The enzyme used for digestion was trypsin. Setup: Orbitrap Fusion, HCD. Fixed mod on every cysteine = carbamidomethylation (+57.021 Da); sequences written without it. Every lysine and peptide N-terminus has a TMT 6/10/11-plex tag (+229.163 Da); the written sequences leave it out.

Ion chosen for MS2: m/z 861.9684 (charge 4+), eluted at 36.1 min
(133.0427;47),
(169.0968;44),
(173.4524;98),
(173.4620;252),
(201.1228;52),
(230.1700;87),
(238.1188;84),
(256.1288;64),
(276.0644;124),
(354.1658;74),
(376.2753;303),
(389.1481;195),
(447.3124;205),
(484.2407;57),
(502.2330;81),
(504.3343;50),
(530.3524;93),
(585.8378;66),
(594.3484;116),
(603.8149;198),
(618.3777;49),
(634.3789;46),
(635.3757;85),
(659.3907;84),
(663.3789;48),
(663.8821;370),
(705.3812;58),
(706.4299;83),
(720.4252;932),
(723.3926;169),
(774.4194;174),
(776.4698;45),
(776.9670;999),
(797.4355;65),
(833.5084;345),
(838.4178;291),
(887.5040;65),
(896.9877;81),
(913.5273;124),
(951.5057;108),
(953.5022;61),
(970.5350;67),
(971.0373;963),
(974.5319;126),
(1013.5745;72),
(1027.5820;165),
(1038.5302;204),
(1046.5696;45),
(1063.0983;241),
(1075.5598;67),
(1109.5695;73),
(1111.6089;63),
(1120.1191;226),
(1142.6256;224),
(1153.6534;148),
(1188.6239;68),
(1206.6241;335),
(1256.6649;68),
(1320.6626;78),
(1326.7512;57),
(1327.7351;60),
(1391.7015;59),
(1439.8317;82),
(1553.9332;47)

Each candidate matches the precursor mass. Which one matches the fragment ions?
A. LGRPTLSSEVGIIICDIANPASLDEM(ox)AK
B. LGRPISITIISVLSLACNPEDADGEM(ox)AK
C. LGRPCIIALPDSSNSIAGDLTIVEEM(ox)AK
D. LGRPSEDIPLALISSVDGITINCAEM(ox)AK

Best fit: A
Matched b and y ions: 25 for A, 4 for B, 5 for C and 4 for D.

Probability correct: 99%
Fragment assignments:
| m/z | ion |
|---|---|
| 376.28 | y1 +K |
| 447.31 | y2 +A |
| 594.35 | y3 +M(ox) |
| 723.39 | y4 +E |
| 838.42 | y5 +D |
| 951.51 | y6 +L |
| 1038.53 | y7 +S |
| 1109.57 | y8 +A |
| 1206.62 | y9 +P |
| 603.81 | y9(2+) |
| 1320.66 | y10 +N |
| 1391.70 | y11 +A |
| 585.84 | b9(2+) |
| 635.38 | b10(2+) +V |
| 1326.75 | b11 +G |
| 663.88 | b11(2+) |
| 1439.83 | b12 +I |
| 720.43 | b12(2+) |
| 776.97 | b13(2+) +I |
| 833.51 | b14(2+) +I |
| 913.53 | b15(2+) +C |
| 971.04 | b16(2+) +D |
| 1027.58 | b17(2+) +I |
| 1063.10 | b18(2+) +A |
| 1120.12 | b19(2+) +N |
| 530.35 | y3-64 |
| 659.39 | y4-64 |
| 705.38 | y4-18 |
| 774.42 | y5-64 |
| 887.50 | y6-64 |
| 974.53 | y7-64 |
| 1142.63 | y9-64 |
| 1188.62 | y9-18 |
| 1256.66 | y10-64 |
| 1111.61 | b19-17(2+) |
| 169.10 | PA internal |
| 201.12 | LS internal |
| 238.12 | PAS-18 internal |
| 256.13 | PAS internal |
| 276.06 | CD internal |
| 389.15 | ICD internal |
| 484.24 | PASLD internal |
| 502.23 | IICD internal |
| 133.04 | Imm-C(cam) |
| 230.17 | whole tag |